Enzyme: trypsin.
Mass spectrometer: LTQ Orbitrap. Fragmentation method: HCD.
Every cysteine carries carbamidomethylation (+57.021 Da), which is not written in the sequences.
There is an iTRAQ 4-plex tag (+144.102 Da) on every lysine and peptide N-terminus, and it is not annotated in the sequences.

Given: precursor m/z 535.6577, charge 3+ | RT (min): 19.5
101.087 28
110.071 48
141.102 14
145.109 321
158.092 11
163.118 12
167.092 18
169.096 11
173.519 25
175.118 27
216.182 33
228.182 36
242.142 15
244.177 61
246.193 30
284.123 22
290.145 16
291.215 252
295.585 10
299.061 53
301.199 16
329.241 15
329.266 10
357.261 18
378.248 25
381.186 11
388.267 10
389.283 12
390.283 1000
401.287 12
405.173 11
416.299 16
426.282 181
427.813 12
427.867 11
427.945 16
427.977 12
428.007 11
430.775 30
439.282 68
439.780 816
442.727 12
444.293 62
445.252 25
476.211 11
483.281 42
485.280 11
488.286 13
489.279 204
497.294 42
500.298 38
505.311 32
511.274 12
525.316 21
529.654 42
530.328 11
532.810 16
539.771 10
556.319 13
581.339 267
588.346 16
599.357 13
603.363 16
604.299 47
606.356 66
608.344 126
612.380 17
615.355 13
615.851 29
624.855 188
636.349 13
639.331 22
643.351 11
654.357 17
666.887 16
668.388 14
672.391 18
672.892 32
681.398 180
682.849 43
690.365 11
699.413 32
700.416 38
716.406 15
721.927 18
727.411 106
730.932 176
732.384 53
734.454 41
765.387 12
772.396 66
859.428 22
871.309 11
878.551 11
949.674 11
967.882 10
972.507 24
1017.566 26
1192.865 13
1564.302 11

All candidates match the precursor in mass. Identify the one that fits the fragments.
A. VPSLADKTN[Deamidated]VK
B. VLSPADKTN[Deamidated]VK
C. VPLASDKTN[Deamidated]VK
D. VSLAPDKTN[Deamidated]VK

Candidate B: VLSPADKTN[Deamidated]VK.

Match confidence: 99%
Fragment matches: 141.102 int(PA-CO) | 145.109 intact tag | 169.096 int(PA) | 216.182 a1 | 244.177 b1 | 284.123 int(PAD) | 291.215 y1 | 329.266 a2 | 357.261 b2 | 390.283 y2 | 416.299 a3 | 426.282 b3-H2O | 430.775 y5-H2O²⁺ | 439.780 y5²⁺ | 444.293 b3 | 488.286 y3-NH3 | 489.279 int(DKT) | 497.294 y6²⁺ | 505.311 y3 | 529.654 precursor-H2O³⁺ | 532.810 y7²⁺ | 556.319 int(PADK) | 581.339 y8²⁺ | 588.346 y4-H2O | 606.356 y4 | 608.344 b9²⁺ | 612.380 b5 | 615.851 y9-H2O²⁺ | 624.855 y9²⁺ | 672.391 y10-H2O²⁺ | 681.398 y10²⁺ | 699.413 a6 | 727.411 b6 | 772.396 int(PADKTN[Deamidated]) | 878.551 y5